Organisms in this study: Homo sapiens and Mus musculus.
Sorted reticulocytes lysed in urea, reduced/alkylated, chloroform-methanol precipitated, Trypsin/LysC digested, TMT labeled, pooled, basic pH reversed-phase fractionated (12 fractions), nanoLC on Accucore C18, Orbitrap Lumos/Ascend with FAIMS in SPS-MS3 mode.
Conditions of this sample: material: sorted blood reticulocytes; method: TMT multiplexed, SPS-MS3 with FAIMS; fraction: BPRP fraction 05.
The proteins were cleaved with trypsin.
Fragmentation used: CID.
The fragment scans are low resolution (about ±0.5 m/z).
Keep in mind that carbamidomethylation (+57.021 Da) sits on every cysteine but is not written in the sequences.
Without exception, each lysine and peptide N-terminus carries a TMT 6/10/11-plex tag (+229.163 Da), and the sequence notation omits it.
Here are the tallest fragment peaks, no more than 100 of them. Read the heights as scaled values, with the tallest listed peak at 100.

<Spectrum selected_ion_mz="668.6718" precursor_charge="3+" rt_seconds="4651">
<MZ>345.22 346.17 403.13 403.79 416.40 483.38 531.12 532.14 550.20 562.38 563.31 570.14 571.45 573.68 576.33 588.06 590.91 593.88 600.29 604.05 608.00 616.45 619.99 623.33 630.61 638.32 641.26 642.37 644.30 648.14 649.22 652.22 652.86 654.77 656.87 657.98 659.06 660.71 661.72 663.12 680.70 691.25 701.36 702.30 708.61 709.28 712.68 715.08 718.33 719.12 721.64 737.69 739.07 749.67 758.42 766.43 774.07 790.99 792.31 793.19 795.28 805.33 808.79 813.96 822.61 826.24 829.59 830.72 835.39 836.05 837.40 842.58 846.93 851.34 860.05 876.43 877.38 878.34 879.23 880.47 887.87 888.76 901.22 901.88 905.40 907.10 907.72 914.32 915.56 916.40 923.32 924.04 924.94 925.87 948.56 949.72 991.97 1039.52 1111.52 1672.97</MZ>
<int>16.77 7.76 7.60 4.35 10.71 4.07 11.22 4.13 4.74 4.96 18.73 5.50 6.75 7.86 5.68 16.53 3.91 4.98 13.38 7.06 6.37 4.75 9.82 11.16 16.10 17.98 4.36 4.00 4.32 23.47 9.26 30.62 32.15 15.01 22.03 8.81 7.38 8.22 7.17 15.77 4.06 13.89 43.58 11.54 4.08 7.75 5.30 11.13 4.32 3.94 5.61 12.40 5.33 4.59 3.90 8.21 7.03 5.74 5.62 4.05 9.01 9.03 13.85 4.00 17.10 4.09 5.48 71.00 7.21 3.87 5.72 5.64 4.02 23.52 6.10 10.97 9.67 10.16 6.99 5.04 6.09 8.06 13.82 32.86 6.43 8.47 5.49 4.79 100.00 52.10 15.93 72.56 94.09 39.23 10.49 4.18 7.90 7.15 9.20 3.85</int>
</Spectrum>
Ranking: {"DAFQNAYLELGGLGER plus a sodium ion in place of a proton (+21.982 Da), site not determined": "90%"}
Peak assignments: 345.22 [b1+]; 483.38 [y9++]; 531.12 [y5+]; 532.14 [y5+ 13C]; 563.31 [b3+]; 600.29 [y11++]; 652.22 [b9++]; 691.25 [b4+]; 701.36 [y7+]; 702.30 [y7+ 13C]; 737.69 [b11++]; 795.28 [y14++]; 805.33 [b5+]; 822.61 [b13++]; 830.72 [y15++]; 835.39 [y8-NH3+]; 851.34 [b14++]; 876.43 [b6+]; 915.56 [b15++]; 1039.52 [b7+]; 1111.52 [y10-NH3+]